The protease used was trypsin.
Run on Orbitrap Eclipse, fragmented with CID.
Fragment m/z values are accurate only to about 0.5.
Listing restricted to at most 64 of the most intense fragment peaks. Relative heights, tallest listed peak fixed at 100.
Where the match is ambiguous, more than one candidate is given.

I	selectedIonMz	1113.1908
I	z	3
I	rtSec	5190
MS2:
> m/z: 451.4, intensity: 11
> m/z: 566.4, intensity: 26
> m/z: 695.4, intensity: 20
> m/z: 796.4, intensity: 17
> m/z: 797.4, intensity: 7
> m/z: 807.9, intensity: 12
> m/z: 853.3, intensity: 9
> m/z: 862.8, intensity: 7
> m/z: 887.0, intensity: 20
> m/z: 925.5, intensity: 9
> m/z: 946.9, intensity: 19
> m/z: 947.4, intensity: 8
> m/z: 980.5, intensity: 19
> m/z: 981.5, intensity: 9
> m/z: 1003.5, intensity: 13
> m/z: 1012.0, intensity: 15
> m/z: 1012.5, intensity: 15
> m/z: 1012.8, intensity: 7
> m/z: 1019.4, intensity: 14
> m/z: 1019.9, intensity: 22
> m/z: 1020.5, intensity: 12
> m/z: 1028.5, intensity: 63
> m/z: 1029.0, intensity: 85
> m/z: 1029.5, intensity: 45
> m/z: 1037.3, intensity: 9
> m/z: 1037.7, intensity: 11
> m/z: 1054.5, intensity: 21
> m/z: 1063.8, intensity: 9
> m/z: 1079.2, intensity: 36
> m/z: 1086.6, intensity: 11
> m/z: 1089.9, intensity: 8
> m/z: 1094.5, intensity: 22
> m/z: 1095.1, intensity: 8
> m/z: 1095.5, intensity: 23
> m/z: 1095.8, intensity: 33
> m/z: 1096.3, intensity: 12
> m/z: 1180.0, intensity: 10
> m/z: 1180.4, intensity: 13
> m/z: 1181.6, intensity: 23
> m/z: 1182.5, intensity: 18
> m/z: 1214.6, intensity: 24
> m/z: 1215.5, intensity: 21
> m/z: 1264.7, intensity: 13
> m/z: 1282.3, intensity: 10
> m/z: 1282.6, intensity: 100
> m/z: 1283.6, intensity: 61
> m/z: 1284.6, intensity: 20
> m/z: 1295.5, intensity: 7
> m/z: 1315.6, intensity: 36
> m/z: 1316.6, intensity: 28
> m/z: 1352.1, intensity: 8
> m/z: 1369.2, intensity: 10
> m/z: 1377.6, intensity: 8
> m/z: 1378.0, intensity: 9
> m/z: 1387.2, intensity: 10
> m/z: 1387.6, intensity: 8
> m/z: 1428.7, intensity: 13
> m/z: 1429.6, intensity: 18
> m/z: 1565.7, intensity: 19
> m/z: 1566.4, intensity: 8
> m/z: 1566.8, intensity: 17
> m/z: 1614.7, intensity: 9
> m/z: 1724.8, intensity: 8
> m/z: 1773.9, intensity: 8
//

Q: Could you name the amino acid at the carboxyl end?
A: Lysine (K)

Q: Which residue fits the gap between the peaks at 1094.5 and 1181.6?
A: Measured gap 87.1 versus residue mass 87.0: a match to serine (S).

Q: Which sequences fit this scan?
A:
* (tmtpro)-GTATNC(cam)AGGSTPWGTWLTC(cam)EETEDK(tmtpro), 0.99

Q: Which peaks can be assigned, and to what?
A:
mz,ion
451.4,y1+
566.4,y2+
695.4,y3+
796.4,y4+
797.4,y4+ iso1
807.9,y10++
862.8,b15++
887.0,y12++
925.5,y5+
980.5,b7+
981.5,b7+ iso1
1012.0,b17++
1019.4,b8-H2O+ or y14-H2O++
1029.0,y14++
1054.5,y6+
1079.2,y15++
1094.5,b9+
1180.0,y18++
1181.6,b10+
1182.5,b10+ iso1
1214.6,y7+
1215.5,y7+ iso1
1264.7,b11-H2O+
1282.6,b11+
1283.6,b11+ iso1
1295.5,y20++
1315.6,y8+
1316.6,y8+ iso1
1352.1,y21++
1377.6,b23-H2O++
1428.7,y9+
1565.7,b13+
1614.7,y10+

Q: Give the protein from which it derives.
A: Secreted protein (KY5_1819c, A0A291Q5S1), residues 166 to 190.

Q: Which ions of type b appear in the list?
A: b7, b9, b10, b11, b13, b15 and b17.